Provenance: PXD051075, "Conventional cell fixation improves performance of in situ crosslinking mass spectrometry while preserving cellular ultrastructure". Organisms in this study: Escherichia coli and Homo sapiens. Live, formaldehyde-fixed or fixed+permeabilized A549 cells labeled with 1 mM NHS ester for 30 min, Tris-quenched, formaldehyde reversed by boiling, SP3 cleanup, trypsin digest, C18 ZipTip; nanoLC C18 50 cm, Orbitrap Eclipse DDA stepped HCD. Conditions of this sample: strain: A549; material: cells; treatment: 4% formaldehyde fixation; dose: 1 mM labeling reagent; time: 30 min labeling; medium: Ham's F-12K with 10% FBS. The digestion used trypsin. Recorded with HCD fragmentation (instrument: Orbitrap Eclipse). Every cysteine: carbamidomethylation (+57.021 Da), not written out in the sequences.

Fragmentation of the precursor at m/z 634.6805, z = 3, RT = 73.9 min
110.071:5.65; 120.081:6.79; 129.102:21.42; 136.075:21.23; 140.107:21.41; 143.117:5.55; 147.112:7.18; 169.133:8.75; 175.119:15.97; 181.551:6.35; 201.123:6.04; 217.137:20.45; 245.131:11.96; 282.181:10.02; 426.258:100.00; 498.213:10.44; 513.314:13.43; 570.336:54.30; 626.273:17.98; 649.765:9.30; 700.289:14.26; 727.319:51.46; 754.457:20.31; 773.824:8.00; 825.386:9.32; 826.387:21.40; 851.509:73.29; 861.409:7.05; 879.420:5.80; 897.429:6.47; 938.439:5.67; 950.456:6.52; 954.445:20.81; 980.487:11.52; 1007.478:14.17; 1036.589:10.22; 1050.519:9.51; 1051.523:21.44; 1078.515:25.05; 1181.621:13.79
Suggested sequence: LKSTCIYGGAPK[Propionyl]GPQIR
Conf.: 40%
Other contenders: none of these (confidence 60%)
Measured neutral mass: 1901.020 Da
Peak identities:
110.071:5.65 = ?; 120.081:6.79 = ?; 129.102:21.42 = ?; 136.075:21.23 = imm Y; 140.107:21.41 = ?; 143.117:5.55 = ?; 147.112:7.18 = ?; 169.133:8.75 = ?; 175.119:15.97 = y1; 181.551:6.35 = ?; 201.123:6.04 = ?; 217.137:20.45 = ?; 245.131:11.96 = ?; 282.181:10.02 = int(PK[Propionyl]); 426.258:100.00 = y7++; 498.213:10.44 = ?; 513.314:13.43 = y4; 570.336:54.30 = y5; 626.273:17.98 = ?; 649.765:9.30 = ?; 700.289:14.26 = ?; 727.319:51.46 = ?; 754.457:20.31 = y6; 773.824:8.00 = ?; 825.386:9.32 = ?; 826.387:21.40 = ?; 851.509:73.29 = y7; 861.409:7.05 = ?; 879.420:5.80 = ?; 897.429:6.47 = ?; 938.439:5.67 = ?; 950.456:6.52 = ?; 954.445:20.81 = ?; 980.487:11.52 = b9; 1007.478:14.17 = ?; 1036.589:10.22 = y10; 1050.519:9.51 = ?; 1051.523:21.44 = b10; 1078.515:25.05 = ?; 1181.621:13.79 = ?